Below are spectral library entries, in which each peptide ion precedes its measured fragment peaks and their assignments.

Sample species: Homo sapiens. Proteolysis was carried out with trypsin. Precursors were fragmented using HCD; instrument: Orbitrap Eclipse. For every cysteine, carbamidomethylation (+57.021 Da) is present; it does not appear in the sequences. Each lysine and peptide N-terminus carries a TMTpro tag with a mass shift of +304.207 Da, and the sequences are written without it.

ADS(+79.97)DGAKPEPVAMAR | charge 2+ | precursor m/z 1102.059
175.1184 : 105 y1
181.6108 : 31
181.6176 : 83
230.1695 : 71
246.1555 : 28 y2
268.1649 : 43 internal PVA
305.2137 : 82 whole tag
348.2558 : 35 a1
376.2507 : 83 b1
377.1955 : 42 y3
388.2872 : 56
448.2326 : 70 y4
491.2779 : 117 b2
560.2993 : 40 b3-H3PO4
561.3669 : 40 internal GAK
627.3265 : 36 y6-NH3
644.3532 : 465 y6
675.3253 : 139 b4-H3PO4
693.3360 : 41
715.9075 : 171 y11++
803.3835 : 34 b6-H3PO4
807.9321 : 41 y13-H3PO4++
870.4471 : 377 y8
1044.0609 : 97
1053.0654 : 999 p-H3PO4++
1062.0712 : 290
1207.6885 : 30
1235.6852 : 73 b7-H3PO4
1270.6698 : 35
1275.6882 : 35
1302.7484 : 67 y9
1373.7855 : 27 y10
1430.8063 : 426 y11
1461.7759 : 30 b9-H3PO4
1545.8328 : 44 y12
1614.8528 : 72 y13-H3PO4
1729.8774 : 34 y14-H3PO4
1943.9867 : 55
1947.9985 : 35
1950.0027 : 70
Confidence: 99%

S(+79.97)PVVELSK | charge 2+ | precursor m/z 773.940
181.6143 : 212
221.0914 : 76
224.1015 : 121
230.1695 : 177
233.1794 : 85
248.1931 : 106
305.2137 : 227 whole tag
323.1697 : 109
374.2352 : 999
388.2874 : 77
392.2456 : 181
425.2385 : 64 internal PVVE
451.3195 : 345 y1
493.2939 : 77
538.3512 : 446 y2
542.3616 : 93
548.2705 : 66
551.2803 : 82
553.2828 : 136
570.3564 : 203 b3-H3PO4
592.3618 : 128
641.4304 : 62
651.4352 : 281 y3
669.4246 : 189 b4-H3PO4
715.9463 : 76
724.9509 : 936 p-H3PO4++
733.9564 : 349
762.4667 : 78 y4-H2O
780.4769 : 302 y4
798.4666 : 242 b5-H3PO4
879.5449 : 301 y5
911.5499 : 137 b6-H3PO4
998.5815 : 66 b7-H3PO4
1075.6650 : 383 y7
1198.6979 : 64
1201.7052 : 94
1287.7596 : 226
1288.7562 : 237
1291.7666 : 163
1293.7753 : 201
Confidence: 99%

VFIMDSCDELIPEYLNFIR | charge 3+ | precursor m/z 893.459
120.0800 : 66 imm F
136.0748 : 50 imm Y
138.0540 : 55
175.1178 : 132 y1
181.6155 : 394
185.0545 : 69
199.1064 : 93 internal PE-CO
227.1013 : 169 internal PE
230.1690 : 47
245.0755 : 122 internal DE
247.0736 : 90 internal MD
272.0865 : 51
276.0634 : 93 internal CD
288.2017 : 43 y2
305.2126 : 77 whole tag
363.0952 : 93 internal DSC
376.2864 : 61 a1
390.1641 : 135 internal PEY
404.2813 : 267 b1
405.1053 : 76 internal CDE
440.1577 : 52
451.3185 : 159
549.3120 : 51 y4
551.3497 : 422 b2
609.1638 : 62
636.4376 : 49 a3
645.4246 : 58
662.3964 : 52 y5
664.4335 : 632 b3
795.4733 : 296 b4
825.4593 : 202 y6
910.5001 : 294 b5
954.5005 : 86 y7
997.5322 : 141 b6
1034.5326 : 56 y8-NH3
1051.5532 : 999 y8
1164.6348 : 121 y9
1165.6382 : 133 y9 iso1
1272.5887 : 78 b8
1401.6313 : 103 b9
Confidence: 99%